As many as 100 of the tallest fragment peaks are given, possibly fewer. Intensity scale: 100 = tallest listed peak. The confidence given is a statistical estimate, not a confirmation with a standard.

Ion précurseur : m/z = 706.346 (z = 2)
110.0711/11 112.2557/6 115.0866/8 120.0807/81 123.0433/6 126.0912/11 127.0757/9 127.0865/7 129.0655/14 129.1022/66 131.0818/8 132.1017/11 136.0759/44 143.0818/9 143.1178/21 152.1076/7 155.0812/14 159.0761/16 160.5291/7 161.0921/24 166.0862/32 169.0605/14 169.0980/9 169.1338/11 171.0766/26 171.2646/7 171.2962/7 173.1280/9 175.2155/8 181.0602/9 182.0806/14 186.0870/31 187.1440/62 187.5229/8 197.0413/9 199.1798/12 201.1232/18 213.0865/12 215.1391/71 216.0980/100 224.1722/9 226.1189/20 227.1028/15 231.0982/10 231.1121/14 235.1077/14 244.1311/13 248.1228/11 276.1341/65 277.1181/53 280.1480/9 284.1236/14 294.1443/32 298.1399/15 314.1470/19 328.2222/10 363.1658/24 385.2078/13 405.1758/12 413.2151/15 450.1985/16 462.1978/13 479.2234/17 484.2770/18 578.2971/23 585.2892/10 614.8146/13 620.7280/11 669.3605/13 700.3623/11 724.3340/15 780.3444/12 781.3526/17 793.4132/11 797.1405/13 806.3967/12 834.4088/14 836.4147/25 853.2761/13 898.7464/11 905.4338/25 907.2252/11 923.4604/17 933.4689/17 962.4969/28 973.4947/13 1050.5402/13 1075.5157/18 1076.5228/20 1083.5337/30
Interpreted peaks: 166.09: y(1); 294.14: y(2); 479.22: y(4); 578.30: y(5); 962.50: y(9); 216.10: b(2); 363.17: b(3); 450.20: b(4); 834.41: b(8); 933.47: b(9); 276.13: y(2)-H2O; 277.12: y(2)-NH3; 405.18: y(3)-NH3; 462.20: y(4)-NH3; 314.15: int. GQQ; 385.21: int. PSSL; 413.22: int. VGQQ; 484.28: int. PSSLV; 120.08: imm(F)
Candidate: SQFSPSSLVGQQF - 0.99
Modified residues: none
Intensity explained: 34%
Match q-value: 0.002
Protein: Protein LSM14 homolog A (LSM14A, Q8ND56)
Organism: Homo sapiens
Neutral mass: 1410.677 Da
Residues the ladder does not order: S1-Q2, P5-L8, G10-Q11

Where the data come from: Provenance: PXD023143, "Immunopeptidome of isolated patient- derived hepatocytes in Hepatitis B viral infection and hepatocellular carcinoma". Taxon: Homo sapiens. Sample conditions: extract: HLA-I bound peptides (immunoprecipitation). Enzyme field: none; sample not digested. Fragmentation by HCD; spectra measured on Orbitrap Fusion Lumos.